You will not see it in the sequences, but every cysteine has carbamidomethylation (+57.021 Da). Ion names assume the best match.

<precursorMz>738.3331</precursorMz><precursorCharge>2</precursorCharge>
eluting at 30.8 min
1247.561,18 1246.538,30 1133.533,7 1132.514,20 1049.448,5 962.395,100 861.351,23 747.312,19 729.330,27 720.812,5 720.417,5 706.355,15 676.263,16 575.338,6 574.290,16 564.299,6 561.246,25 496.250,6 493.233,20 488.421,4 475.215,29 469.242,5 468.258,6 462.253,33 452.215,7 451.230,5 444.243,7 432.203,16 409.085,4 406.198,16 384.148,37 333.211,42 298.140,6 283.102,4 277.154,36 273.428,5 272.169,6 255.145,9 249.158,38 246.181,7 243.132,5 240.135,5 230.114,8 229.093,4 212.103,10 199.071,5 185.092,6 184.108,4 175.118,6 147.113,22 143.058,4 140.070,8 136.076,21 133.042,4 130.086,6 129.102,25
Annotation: 175.12 -> y1 +R, 272.17 -> y2 +P, 432.20 -> y3 +C, 561.25 -> y4 +E, 676.26 -> y5 +D, 747.31 -> y6 +A, 861.35 -> y7 +N, 962.40 -> y8 +T, 1132.51 -> y10 +GI, 1246.54 -> y11 +N, 230.11 -> b2 +QT, 255.15 -> y2-NH3, 212.10 -> b2-H2O, 384.15 -> b4-NH3, 496.25 -> b5-H2O, 729.33 -> prec-H2O(2+), 133.04 -> Imm-C(cam)
Proposed sequence: QTNGITNADECPR (99%)
Chemical formula: C57H94N20O24S
Calculated mass: 1474.6471 Da
Error: +3.1 ppm
Explained intensity: 43%

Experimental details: Species: Mytilus edulis. Experimental condition: material: digestive gland mitochondria; extract: phosphoprotein enrichment; treatment: hypoxia-reoxygenation (10 min anoxia, 15 min reoxygenation). enzyme=trypsin. Data were collected on Q Exactive.